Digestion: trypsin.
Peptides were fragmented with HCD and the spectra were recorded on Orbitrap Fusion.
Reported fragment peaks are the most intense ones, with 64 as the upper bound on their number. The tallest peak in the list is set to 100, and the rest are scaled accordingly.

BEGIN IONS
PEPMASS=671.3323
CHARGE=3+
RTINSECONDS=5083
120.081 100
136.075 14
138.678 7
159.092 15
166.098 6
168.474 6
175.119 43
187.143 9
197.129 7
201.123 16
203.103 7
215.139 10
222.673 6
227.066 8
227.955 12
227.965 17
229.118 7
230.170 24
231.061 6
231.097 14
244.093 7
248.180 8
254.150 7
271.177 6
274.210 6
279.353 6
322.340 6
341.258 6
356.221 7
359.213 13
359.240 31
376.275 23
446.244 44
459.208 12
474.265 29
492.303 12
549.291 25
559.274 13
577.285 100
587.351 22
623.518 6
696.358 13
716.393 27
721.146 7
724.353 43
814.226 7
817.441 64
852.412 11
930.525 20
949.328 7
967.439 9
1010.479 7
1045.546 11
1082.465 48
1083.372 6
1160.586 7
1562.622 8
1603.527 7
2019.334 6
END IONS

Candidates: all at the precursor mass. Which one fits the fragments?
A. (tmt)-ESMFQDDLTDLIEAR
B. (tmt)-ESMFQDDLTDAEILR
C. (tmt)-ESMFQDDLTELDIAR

(C)

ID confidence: 0.99
Annotation: 120.081 is Imm-F; 577.285 is b3; 817.441 is y7; 1082.465 is b7; 446.244 is b2; 175.119 is y1; 724.353 is b4; 359.240 is y3; 474.265 is y4; 716.393 is y6; 549.291 is a3; 230.170 is intact tag; 587.351 is y5; 930.525 is y8; 201.123 is DL-28 internal; 231.097 is TE internal; 696.358 is a4; 559.274 is b3-18; 359.213 is b1; 459.208 is DLTE internal; 852.412 is b5; 1045.546 is y9; 215.139 is LT internal; 967.439 is b6; 187.143 is LT-28 internal; 203.103 is TE-28 internal; 229.118 is DL internal; 1160.586 is y10; 197.129 is LT-18 internal; 244.093 is QD internal; 231.061 is DD internal